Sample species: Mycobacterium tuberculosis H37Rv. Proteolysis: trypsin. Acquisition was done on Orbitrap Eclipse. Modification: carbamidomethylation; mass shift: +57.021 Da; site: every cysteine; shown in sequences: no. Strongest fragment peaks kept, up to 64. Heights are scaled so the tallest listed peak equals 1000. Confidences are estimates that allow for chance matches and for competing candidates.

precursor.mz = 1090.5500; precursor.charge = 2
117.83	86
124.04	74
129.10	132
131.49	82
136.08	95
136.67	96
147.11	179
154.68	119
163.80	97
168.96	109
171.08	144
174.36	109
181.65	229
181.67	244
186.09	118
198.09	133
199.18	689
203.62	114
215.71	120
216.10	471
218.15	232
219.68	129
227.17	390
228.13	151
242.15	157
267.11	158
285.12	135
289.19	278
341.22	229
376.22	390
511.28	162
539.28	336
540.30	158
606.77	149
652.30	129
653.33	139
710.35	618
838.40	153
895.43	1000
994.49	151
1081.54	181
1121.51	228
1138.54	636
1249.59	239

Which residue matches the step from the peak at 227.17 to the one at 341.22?
A residue mass of 114.04, that of asparagine (N), matches the observed gap of 114.05.

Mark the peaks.
147.11 [y1 +K], 218.15 [y2 +A], 289.19 [y3 +A], 376.22 [y4 +S], 539.28 [y5 +Y], 653.33 [y6 +N], 710.35 [y7 +G], 838.40 [y8 +Q], 895.43 [y9 +G], 994.49 [y10 +V], 1138.54 [y12 +GS], 227.17 [b2 +II], 341.22 [b3 +N], 129.10 [y1-H2O], 1121.51 [y12-NH3], 1249.59 [y13-NH3], 511.28 [b5-H2O], 199.18 [a2], 186.09 [internal-QG], 198.09 [internal-NT-H2O], 216.10 [internal-NT], 228.13 [internal-IN], 242.15 [internal-LQ], 136.08 [immonium Y]

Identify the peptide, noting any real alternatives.
IINTSSGAGLQGSVGQGNYSAAK
Posterior probability: 0.99

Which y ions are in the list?
y1, y2, y3, y4, y5, y6, y7, y8, y9, y10 and y12.

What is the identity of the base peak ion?
Peak m/z 895.43 -> y9: the last 9 residues (GQGNYSAAK), charge 1+.